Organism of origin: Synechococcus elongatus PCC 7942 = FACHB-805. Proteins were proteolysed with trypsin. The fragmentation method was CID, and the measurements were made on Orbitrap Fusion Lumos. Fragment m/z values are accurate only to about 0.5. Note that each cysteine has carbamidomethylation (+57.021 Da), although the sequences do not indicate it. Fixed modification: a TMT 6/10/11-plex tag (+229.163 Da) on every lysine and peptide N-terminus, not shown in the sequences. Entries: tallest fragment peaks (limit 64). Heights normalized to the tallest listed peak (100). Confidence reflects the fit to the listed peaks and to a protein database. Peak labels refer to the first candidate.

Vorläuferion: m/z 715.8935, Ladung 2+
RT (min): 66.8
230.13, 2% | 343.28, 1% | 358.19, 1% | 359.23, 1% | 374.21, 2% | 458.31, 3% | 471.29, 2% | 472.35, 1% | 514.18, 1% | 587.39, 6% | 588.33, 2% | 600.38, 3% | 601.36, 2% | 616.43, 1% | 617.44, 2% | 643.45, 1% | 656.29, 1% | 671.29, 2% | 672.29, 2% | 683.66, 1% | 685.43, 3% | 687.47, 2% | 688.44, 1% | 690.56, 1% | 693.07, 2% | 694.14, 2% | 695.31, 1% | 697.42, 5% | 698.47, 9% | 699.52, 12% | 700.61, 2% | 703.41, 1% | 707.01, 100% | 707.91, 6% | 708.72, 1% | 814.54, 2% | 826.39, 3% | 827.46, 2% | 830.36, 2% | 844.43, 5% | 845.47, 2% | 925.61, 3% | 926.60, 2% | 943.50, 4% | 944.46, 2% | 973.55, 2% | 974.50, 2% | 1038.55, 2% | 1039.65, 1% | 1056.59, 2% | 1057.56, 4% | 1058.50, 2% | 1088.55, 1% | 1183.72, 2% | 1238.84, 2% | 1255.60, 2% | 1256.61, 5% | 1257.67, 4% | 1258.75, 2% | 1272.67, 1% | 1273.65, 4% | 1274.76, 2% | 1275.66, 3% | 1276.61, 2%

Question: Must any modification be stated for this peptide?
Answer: The answer is no.

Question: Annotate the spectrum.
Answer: y9 = 973.55; b2 +LD = 458.31; b4 +NL = 685.43; b10 = 1256.61; y6-17 = 600.38; b10-18 = 1238.84; p-18^2 = 707.01; y9 M+1 = 974.50; b10 M+1 = 1257.67

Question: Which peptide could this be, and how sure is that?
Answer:
* LDNLENVSAAR - 95%